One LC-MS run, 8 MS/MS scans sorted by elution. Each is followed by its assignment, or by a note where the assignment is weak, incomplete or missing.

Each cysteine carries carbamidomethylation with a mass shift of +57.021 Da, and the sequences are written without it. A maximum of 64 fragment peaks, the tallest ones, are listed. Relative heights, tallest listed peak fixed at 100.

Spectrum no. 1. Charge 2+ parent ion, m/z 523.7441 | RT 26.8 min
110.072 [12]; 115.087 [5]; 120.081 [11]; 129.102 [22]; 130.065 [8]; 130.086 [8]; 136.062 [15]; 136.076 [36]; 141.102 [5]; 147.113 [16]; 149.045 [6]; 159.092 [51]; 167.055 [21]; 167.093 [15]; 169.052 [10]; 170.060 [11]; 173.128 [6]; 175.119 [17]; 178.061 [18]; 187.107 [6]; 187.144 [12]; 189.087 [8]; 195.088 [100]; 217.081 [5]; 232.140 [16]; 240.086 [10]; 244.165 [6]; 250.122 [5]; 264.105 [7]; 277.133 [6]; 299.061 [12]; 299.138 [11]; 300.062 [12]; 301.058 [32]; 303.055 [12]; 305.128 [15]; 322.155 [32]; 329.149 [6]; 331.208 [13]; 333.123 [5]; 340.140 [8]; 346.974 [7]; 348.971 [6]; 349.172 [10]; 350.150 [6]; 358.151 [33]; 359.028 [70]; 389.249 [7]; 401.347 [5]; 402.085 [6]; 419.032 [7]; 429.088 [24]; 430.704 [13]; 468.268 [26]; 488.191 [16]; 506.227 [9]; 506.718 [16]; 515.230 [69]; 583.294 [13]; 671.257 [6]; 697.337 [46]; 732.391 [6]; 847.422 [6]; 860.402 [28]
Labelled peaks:
515.23  precursor-NH3^2
159.09  immonium W
697.34  y6
136.08  immonium Y
322.16  a2
860.40  y7
468.27  y4
175.12  y1
232.14  y2
430.70  y7^2
331.21  y3
583.29  y5
110.07  immonium H
349.17  y6^2
350.15  b2
Leading candidate: WYNDHVGR
Certainty: 99%
Theoretical neutral mass: 1045.4730 Da
Cleavages seen: 7 of 7
From protein: Acetyl-coenzyme A synthetase (A0A0F7SUN2)
Observed mass: 1045.474 Da
Cleavage: one end was not made by the enzyme

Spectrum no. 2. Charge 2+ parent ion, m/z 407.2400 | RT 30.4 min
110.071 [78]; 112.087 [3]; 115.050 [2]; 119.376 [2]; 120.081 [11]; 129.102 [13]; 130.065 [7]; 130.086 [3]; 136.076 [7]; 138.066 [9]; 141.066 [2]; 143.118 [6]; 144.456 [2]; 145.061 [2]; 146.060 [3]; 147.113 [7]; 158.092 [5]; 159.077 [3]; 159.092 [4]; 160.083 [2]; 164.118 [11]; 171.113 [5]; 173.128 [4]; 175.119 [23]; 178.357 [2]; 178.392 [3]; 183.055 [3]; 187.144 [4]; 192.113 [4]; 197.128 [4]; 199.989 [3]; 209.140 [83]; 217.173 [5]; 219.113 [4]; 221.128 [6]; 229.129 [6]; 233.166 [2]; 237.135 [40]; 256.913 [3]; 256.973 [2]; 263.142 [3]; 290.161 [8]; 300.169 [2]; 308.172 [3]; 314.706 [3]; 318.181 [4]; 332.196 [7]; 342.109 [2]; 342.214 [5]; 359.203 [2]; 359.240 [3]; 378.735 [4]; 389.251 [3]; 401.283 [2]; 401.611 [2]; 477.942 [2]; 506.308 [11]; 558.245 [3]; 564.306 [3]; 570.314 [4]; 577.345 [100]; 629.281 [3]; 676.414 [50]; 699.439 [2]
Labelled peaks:
577.35  y5
209.14  a2
110.07  immonium H
676.41  y6
237.14  b2
175.12  y1
120.08  immonium F
506.31  y4
290.16  b3-H2O
332.20  internal-AFL
229.13  y2-NH3
143.12  internal-VA-CO
342.21  y3-NH3
158.09  y1-NH3
171.11  internal-VA
219.11  internal-AF
318.18  internal-VAF
359.24  y3
308.17  b3
112.09  immonium R-NH3
Leading candidate: HVAFLAR
Certainty: 98%
Theoretical neutral mass: 812.4657 Da
Cleavages seen: 5 of 6
From protein: Mu-crystallin (A0A0F7SEQ0)
Observed mass: 812.465 Da

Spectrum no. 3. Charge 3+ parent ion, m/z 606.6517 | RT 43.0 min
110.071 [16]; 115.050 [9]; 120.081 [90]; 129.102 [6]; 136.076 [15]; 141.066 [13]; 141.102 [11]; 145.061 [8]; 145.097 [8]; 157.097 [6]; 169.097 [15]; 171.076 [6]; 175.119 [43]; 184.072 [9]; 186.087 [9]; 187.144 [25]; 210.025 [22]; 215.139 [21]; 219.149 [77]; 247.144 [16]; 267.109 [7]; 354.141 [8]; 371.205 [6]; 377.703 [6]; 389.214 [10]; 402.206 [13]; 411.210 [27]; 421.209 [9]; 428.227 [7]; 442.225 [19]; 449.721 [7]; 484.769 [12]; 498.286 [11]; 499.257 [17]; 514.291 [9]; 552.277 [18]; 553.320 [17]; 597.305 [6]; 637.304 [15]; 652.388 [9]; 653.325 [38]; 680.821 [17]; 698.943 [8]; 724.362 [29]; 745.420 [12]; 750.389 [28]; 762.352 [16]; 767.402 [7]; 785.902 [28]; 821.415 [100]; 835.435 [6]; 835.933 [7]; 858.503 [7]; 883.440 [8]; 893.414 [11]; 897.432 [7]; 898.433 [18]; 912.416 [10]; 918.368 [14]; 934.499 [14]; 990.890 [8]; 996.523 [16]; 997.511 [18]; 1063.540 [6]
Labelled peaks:
821.42  y7
120.08  immonium F
219.15  a2
175.12  y1
653.33  y5
724.36  y6
785.90  y12^2
411.21  y7^2
442.23  b6^2
552.28  y4
996.52  b7
247.14  b2
110.07  immonium H
637.30  internal-K[GG]QHE
169.10  internal-PA
136.08  immonium Y
934.50  y8
402.21  y7-H2O^2
141.10  internal-PA-CO
389.21  y3
883.44  b6
835.93  y13^2+i
267.11  internal-HE
377.70  b5^2
835.44  y13^2
371.21  y3-H2O
1063.54  y9
Leading candidate: FVK[GG]QHELPATYVDR with an M+1 precursor
Certainty: 99%
Theoretical neutral mass: 1815.9268 Da
Cleavages seen: 10 of 13
From protein: Sirtuin 2 (Silent mating type information regulation homolog) 2 ( cerevisiae) (A0A0F7SG63)
Observed mass: 1816.933 Da (M+1 peak)

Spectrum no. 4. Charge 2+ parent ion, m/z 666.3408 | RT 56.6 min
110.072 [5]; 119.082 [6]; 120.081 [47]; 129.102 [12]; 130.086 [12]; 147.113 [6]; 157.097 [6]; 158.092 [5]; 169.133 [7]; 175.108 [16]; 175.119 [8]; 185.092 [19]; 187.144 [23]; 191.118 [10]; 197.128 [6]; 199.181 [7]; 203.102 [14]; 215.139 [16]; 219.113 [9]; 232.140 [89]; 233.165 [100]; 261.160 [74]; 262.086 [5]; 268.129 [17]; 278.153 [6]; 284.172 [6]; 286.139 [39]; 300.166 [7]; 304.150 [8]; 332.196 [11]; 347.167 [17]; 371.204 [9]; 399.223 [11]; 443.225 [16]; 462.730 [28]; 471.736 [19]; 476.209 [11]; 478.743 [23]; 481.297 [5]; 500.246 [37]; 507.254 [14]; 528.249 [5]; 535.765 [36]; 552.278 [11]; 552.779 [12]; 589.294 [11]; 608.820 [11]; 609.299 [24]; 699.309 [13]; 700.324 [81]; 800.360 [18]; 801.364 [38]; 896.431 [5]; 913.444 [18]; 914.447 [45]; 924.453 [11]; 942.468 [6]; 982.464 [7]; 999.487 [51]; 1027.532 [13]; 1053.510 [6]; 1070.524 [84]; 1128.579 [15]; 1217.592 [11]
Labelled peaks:
914.45  y8+i
286.14  b3-H2O
801.36  y7+i
185.09  b2-H2O
800.36  y7
913.44  y8
175.11  a2
203.10  b2
699.31  y6
130.09  y1-NH3
129.10  y1-H2O
399.22  b4-H2O
304.15  b3
147.11  y1
278.15  y2
528.25  y4
Leading candidate: TTTILTGNSYMK with an M+2 precursor
Certainty: 90%
Theoretical neutral mass: 1328.6646 Da
Cleavages seen: 8 of 11
From protein: Pentafunctional AROM polypeptide (A0A0F7SV77)
Observed mass: 1330.667 Da (M+2 peak)

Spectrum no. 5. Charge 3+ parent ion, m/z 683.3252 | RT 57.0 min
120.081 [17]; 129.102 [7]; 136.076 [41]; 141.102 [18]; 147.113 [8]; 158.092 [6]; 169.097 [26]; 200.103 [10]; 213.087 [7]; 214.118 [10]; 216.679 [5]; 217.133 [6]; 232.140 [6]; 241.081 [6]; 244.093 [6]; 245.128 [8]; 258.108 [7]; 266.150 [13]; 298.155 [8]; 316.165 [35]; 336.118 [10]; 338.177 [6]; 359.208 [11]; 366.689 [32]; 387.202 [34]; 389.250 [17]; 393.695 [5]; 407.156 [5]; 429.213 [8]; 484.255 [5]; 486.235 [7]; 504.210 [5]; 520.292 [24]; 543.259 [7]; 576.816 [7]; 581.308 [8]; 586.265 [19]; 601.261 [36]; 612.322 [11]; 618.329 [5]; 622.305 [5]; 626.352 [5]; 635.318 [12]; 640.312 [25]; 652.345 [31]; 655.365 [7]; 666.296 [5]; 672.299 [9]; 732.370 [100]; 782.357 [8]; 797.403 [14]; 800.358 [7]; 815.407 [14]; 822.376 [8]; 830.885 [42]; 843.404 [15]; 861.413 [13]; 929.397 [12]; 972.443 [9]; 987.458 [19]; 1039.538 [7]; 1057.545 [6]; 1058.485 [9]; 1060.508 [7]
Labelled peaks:
732.37  y5
830.89  y14^2
136.08  immonium Y
601.26  internal-PPAYGD
316.17  b3
387.20  b4
366.69  y5^2
652.35  b7
169.10  b2
520.29  y3
987.46  b10
586.27  internal-PDMK[GG]
141.10  a2
389.25  y2
120.08  immonium F
843.40  y6-H2O
797.40  b8-H2O
815.41  b8
266.15  internal-APP
861.41  y6
635.32  y4
359.21  a4
336.12  internal-YGD
200.10  internal-AQ
1058.49  b11
972.44  y7-NH3
147.11  y1
298.16  b3-H2O
782.36  y13^2
822.38  y14-NH3^2
245.13  internal-PF
429.21  internal-PPAY
581.31  b6
129.10  y1-H2O
258.11  internal-QE
486.24  y7-H2O^2
213.09  internal-PD
1060.51  y8
217.13  internal-PF-CO
244.09  internal-GDA
484.26  b5
407.16  internal-AYGD
504.21  internal-PAYGD
Leading candidate: APFAPPAYGDAQEPDMK[GG]K with an M+1 precursor
Certainty: 99%
Theoretical neutral mass: 2045.9517 Da
Cleavages seen: 15 of 17
From protein: Apc amino acid permease (A0A0F7SPS4)
Observed mass: 2046.954 Da (M+1 peak)

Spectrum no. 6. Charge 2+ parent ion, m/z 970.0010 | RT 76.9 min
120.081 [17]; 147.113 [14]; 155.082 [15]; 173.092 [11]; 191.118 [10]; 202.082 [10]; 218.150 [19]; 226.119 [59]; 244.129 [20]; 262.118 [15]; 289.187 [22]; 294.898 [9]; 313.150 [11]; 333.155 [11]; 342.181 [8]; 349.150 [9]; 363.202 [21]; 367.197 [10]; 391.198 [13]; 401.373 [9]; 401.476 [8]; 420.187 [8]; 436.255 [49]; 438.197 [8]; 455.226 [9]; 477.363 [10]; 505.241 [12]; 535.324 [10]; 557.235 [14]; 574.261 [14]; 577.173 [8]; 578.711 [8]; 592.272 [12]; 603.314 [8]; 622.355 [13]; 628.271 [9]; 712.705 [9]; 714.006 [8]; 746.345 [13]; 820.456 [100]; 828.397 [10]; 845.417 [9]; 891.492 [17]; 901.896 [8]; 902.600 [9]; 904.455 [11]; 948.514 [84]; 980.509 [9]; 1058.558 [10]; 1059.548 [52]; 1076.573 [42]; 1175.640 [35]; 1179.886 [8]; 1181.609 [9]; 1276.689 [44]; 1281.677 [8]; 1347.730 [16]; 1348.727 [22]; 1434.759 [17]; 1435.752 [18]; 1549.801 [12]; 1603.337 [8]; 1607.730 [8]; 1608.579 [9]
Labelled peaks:
820.46  y8
948.51  y10
226.12  b3-H2O
1059.55  y11-NH3
436.26  y4
1276.69  y13
1076.57  y11
1175.64  y12
289.19  y3
1348.73  y14+i
363.20  a4
244.13  b3
218.15  y2
1435.75  y15+i
891.49  y9
1434.76  y15
120.08  immonium F
1347.73  y14
262.12  internal-FN
155.08  b2-H2O
147.11  y1
574.26  b6-H2O
746.35  b8-H2O
391.20  b4
622.36  y6
592.27  b6
505.24  b5
333.16  internal-AFN
173.09  b2
1058.56  y11-H2O
202.08  internal-NS
535.32  y5
349.15  internal-FNS
845.42  b9-H2O
420.19  internal-AFNS
603.31  internal-PTSVFA
Leading candidate: ATAFNSATVQGAPTSVFAAK
Certainty: 99%
Theoretical neutral mass: 1937.9847 Da
Cleavages seen: 17 of 19
From protein: Isocitrate dehydrogenase [NAD] subunit 2, mitochondrial (IDH, A0A0F7SJG1)
Observed mass: 1937.987 Da
Cleavage: one end was not made by the enzyme

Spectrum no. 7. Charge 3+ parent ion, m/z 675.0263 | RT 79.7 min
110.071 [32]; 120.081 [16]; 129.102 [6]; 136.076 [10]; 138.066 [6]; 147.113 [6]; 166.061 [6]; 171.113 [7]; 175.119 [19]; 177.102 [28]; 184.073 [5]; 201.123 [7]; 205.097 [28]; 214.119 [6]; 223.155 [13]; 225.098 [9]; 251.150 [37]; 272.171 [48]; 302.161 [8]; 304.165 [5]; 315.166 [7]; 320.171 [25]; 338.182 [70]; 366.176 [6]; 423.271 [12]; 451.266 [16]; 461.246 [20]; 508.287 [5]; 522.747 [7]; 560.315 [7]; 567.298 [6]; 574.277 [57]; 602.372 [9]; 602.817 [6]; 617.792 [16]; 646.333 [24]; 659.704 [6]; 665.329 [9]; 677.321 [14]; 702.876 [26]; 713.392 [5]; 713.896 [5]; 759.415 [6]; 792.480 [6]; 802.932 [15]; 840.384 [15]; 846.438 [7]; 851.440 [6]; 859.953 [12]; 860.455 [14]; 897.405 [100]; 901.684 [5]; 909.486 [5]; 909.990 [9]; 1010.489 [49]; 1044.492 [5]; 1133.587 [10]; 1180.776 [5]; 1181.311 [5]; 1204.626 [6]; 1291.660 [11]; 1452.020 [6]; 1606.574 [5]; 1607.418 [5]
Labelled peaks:
205.10  b2
177.10  a2
702.88  y12^2
646.33  y11^2
175.12  y1
120.08  immonium F
802.93  y14^2
860.46  y15^2+i
859.95  y15^2
1291.66  y11
1133.59  y9
909.99  y16^2+i
602.37  y4
315.17  internal-NSL
846.44  y6
602.82  y10^2
759.42  y13^2
1204.63  y10
567.30  y9^2
304.17  b3
909.49  y16^2
713.39  b7-H2O
Leading candidate: GFVNSLLSASSLEDGK[GG]KR with an M+1 precursor
Certainty: 60%
Competing matches: GFVNSLLSASSLEDGKK[GG]R with an M+1 precursor 40%
From protein: Ribosomal protein (A0A0F7SE76)
Observed mass: 2022.057 Da (M+1 peak)

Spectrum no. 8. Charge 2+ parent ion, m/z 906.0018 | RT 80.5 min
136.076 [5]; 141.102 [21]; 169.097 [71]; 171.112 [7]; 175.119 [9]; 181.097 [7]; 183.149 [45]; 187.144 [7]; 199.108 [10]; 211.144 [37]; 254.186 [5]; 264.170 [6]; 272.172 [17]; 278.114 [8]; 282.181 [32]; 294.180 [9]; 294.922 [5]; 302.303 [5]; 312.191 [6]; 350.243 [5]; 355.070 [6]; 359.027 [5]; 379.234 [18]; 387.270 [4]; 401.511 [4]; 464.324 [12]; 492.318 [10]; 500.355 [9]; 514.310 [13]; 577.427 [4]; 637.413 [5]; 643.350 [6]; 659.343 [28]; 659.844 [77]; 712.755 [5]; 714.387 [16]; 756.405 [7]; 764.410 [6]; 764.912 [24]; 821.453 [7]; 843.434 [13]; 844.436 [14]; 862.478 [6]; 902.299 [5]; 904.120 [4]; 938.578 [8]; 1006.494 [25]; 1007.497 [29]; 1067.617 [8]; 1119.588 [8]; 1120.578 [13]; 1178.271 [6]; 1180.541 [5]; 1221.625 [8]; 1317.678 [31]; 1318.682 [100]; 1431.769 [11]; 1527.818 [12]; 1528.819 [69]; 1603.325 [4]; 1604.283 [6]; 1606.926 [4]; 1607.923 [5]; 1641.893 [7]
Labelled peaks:
1318.68  y10+i
659.84  y10^2+i
169.10  b2
1528.82  y12+i
282.18  b3
1317.68  y10
1007.50  y7+i
659.34  y10^2
1006.49  y7
764.91  y12^2+i
141.10  a2
379.23  b4
272.17  y2
714.39  y5
844.44  y6+i
514.31  y3
843.43  y6
464.32  a5
1527.82  y12
492.32  b5
294.18  internal-LPT-H2O
175.12  y1
1119.59  y8
264.17  b3-H2O
312.19  internal-LPT
764.41  y12^2
643.35  y4
254.19  a3
136.08  immonium Y
Leading candidate: APIPLPTLYEAEK[GG]PR with an M+2 precursor
Certainty: 99%
Theoretical neutral mass: 1807.9832 Da
Cleavages seen: 12 of 14
From protein: 60S ribosomal protein L13 (A0A0F7SPD5)
Observed mass: 1809.989 Da (M+2 peak)

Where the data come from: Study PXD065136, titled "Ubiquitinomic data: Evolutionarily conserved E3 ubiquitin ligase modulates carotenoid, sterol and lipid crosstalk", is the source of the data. The sample was sourced from Phaffia rhodozyma. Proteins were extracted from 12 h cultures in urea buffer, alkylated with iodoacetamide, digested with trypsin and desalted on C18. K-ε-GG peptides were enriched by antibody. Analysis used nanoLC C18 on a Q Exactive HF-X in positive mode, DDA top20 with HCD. The peptides come from proteins digested with trypsin. Instrument: Q Exactive HF-X; fragmentation: HCD.